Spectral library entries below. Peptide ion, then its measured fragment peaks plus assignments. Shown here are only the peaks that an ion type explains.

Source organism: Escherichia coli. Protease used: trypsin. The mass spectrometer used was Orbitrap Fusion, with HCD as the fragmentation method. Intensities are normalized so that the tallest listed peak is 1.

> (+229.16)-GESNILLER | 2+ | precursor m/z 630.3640
> 158.092  0.09 y1-NH3
> 175.119  0.88 y1
> 287.135  0.14 y2-NH3
> 304.161  0.09 y2
> 388.245  0.09 a2
> 400.219  0.12 y3-NH3
> 416.240  0.17 b2
> 503.272  0.12 b3
> 530.329  0.11 y4
> 589.320  0.08 a4
> 617.315  0.88 b4
> 621.358  0.29 prec-H2O++
> 702.404  0.32 a5
> 730.398  1.00 b5
> 757.465  0.13 y6
> 815.487  0.07 a6
> 843.482  0.79 b6
> 956.566  0.33 b7
> 1085.608  0.24 b8
Posterior probability: 99%